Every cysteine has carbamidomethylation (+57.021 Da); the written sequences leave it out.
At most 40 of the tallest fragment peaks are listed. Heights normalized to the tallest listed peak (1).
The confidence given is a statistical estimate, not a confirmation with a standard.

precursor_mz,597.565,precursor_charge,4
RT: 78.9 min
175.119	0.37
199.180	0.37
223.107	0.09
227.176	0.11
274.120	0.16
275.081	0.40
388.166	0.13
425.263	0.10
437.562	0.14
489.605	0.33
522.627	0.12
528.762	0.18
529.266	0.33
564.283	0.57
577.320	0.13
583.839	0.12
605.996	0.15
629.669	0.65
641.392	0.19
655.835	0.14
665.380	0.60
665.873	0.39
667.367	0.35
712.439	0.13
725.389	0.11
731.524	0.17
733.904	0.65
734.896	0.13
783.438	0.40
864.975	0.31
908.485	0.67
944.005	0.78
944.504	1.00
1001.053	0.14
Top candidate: NCLLASYVHYVFRLPELHR (prob. 99%)
Molecular formula: C110H167N31O27S
Monoisotopic mass: 2386.2368 Da
Explained intensity: 74%
Bonds covered: 11 of 18
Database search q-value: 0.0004
Species: Mus musculus
Measured neutral mass: 2386.231 Da
Stretches of unproven order: N1-C2, V11-E16, L17-H18
Peak assignments:
175.119	0.37 = y1
199.180	0.37 = LL-CO internal
223.107	0.09 = n/a
227.176	0.11 = LL internal
274.120	0.16 = CL internal
275.081	0.40 = b2
388.166	0.13 = b3
425.263	0.10 = y3
437.562	0.14 = n/a
489.605	0.33 = y11+++
522.627	0.12 = y12+++
528.762	0.18 = n/a
529.266	0.33 = n/a
564.283	0.57 = n/a
577.320	0.13 = n/a
583.839	0.12 = y9++
605.996	0.15 = y14+++
629.669	0.65 = y15+++
641.392	0.19 = n/a
655.835	0.14 = n/a
665.380	0.60 = y10++
665.873	0.39 = n/a
667.367	0.35 = y16+++
712.439	0.13 = n/a
725.389	0.11 = y11-NH3++
731.524	0.17 = n/a
733.904	0.65 = y11++
734.896	0.13 = n/a
783.438	0.40 = y12++
864.975	0.31 = y13++
908.485	0.67 = y14++
944.005	0.78 = y15++
944.504	1.00 = y15++ iso1
1001.053	0.14 = n/a

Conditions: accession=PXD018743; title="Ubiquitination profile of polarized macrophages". The sample analysed here came from Mus musculus. Sample details: material: macrophages; treatment: lipopolysaccharide; extract: K-ε-GG ubiquitin remnant peptide enrichment. Protease used: trypsin. Data were collected with HCD fragmentation on Q Exactive.